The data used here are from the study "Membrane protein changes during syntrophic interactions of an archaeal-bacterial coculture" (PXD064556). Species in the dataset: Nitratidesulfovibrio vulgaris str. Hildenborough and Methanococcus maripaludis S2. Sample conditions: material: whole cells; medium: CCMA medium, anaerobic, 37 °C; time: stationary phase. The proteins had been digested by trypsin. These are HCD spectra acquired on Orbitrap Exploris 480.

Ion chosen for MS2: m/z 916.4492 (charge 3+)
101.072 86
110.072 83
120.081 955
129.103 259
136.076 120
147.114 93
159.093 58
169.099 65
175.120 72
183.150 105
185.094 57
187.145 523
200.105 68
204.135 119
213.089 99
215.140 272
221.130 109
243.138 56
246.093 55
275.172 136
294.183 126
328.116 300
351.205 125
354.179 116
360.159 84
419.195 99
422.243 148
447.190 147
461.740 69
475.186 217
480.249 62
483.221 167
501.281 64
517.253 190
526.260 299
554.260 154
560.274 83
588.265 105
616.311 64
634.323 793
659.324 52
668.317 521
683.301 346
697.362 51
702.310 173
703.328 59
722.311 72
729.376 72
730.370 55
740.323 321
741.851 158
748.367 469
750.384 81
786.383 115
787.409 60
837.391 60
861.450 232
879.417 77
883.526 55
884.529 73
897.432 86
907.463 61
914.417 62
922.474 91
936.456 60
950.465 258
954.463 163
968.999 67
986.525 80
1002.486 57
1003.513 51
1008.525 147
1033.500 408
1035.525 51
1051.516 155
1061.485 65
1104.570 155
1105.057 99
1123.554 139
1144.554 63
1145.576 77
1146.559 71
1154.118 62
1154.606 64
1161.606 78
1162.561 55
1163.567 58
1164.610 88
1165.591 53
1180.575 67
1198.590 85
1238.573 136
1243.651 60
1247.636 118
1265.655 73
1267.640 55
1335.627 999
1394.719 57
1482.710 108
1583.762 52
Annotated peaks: 1335.627 [y12] | 120.081 [F immonium] | 634.323 [y6] | 187.145 [a2] | 668.317 [y12(2+)] | 748.367 [y7] | 1033.500 [b11-18] | 328.116 [PDD internal] | 215.140 [b2] | 129.103 [y1-18] | 861.450 [y8] | 475.186 [FPDD internal] | 702.310 [PDDFLN internal] | 483.221 [PAGQE internal] | 954.463 [b10] | 741.851 [y13(2+)] | 1051.516 [b11] | 554.260 [PAGQEA internal] | 422.243 [y4] | 1008.525 [y9] | 1123.554 [y10] | 1238.573 [y11] | 275.172 [y3] | 294.183 [b3-18] | 204.135 [y2] | 1247.636 [b13-18] | 354.179 [PAGQ internal] | 1482.710 [y13] | 213.089 [PD internal] | 147.114 [y1] | 1164.610 [b12] | 101.072 [Q immonium] | 897.432 [b9] | 360.159 [FPD internal] | 750.384 [b8-18] | 879.417 [b9-18] | 1265.655 [b13] | 169.099 [PA internal] | 616.311 [y6-18] | 936.456 [b10-18] | 185.094 [PD-28 internal] | 1394.719 [b14-18] | 659.324 [y12-18(2+)] | 1583.762 [y14] | 697.362 [b7]
Rank 1: TIPAGQEAEGPITFPDDFLNPDFAGK
Assignment confidence: 99%
PTMs: none | Formula: C125H183N29O41 | Calculated monoisotopic mass: 2746.3126 Da | Mass error: +4.8 ppm | Explained intensity: 64% | Bond coverage: 18 of 25 | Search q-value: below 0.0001 | Protein match: Trigger factor (tig, Q72CE9) | Residues: 206-231 | Organism: Nitratidesulfovibrio vulgaris | Neutral mass: 2746.326 Da